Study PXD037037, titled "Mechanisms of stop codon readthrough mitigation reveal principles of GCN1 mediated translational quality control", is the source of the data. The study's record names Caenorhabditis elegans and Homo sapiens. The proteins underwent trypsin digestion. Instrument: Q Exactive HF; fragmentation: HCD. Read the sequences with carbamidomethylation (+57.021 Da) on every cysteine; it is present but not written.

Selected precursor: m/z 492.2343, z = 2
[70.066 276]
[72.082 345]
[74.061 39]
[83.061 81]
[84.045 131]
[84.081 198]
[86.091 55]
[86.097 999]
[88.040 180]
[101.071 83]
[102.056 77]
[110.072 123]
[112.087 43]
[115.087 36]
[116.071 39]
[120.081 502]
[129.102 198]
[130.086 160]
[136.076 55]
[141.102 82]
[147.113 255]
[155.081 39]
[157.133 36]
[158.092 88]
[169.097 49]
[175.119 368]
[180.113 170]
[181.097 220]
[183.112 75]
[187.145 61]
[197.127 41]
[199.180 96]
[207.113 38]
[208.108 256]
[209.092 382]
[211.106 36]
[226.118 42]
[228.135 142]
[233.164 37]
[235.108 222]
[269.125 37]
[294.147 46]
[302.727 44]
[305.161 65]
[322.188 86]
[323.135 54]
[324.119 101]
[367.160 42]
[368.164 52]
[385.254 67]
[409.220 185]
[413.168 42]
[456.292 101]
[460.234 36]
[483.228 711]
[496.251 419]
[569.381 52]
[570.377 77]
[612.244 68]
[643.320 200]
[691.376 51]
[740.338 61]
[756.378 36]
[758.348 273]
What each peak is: immonium P = 70.066, immonium Q-NH3 = 84.045, immonium D = 88.040, a1+ = 101.071, immonium R-NH3 = 112.087, immonium F = 120.081, y1-NH3+ = 158.092, y1+ = 175.119, internal FS-CO = 207.113, b2-H2O+ = 208.108, b2-NH3+ = 209.092, b2+ = 226.118, internal FS = 235.108, y2-NH3+ = 305.161, y2+ = 322.188, b3-H2O+ = 323.135, b3-NH3+ = 324.119, y3+ = 409.220, parent-H2O++ = 483.228, y4+ = 496.251, y5+ = 643.320, y6-H2O+ = 740.338, y6+ = 758.348
Proposed peptide: QPDFSSFR
Estimated confidence: 99%
Alternative assignments: none close
Modifications: none | Formula: C44H62N12O14 | Theoretical neutral mass: 982.4508 Da | Error: +3.3 ppm | Explained intensity: 51% | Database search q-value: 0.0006 | Protein: C-type lectin domain-containing protein (clec-196, Q9XVT9)